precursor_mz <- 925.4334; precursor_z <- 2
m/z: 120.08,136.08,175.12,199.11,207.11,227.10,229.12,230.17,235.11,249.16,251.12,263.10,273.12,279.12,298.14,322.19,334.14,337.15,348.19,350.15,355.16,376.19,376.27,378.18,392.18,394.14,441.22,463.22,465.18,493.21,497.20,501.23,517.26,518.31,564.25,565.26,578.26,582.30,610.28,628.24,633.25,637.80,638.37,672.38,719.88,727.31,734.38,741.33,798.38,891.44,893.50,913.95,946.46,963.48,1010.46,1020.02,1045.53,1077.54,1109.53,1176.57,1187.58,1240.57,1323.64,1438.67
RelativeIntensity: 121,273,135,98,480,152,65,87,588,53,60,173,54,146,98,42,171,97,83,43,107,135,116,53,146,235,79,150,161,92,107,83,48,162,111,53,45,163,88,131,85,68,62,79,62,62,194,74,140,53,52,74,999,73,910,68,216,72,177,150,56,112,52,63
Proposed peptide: AYIDFMVPDTDLM[Oxidation]FR (very strong)
PTMs: oxidation on M13; Formula: C84H124N18O25S2; Calculated mass: 1848.8426 Da; Precursor error: +5.2 ppm; Intensity explained: 65%; Protein match: Outer membrane homotrimeric porin (DQK91_00960, A0A6P1ZL49); Neutral mass: 1848.852 Da; Residues whose order the peaks leave open: A1-Y2, P8-D9, T10-D11, L12-M13
Ions assigned:
946.46 y8-64
1010.46 y8
235.11 b2
207.11 a2
136.08 immonium Y
394.14 DFM internal
1045.53 y9-64
734.38 y6-64
1109.53 y9
582.30 y4
518.31 y4-64
1176.57 y10-64
463.22 b4
392.18 YID internal
798.38 y6
376.19 IDF internal
175.12 y1
120.08 immonium F
1240.57 y10
493.21 DFMV internal
610.28 b5
348.19 b3
741.33 b6
1438.67 y12-64
378.18 FMV internal
1323.64 y11-64
322.19 y2

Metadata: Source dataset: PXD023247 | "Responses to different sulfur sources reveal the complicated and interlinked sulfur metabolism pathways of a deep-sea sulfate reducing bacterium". Sampled organism(s): Oceanidesulfovibrio marinus. Experimental condition: run type: fraction series; strain: CS1; material: cells. Proteolysis was carried out with trypsin. Acquisition details: instrument Q Exactive Plus, fragmentation HCD.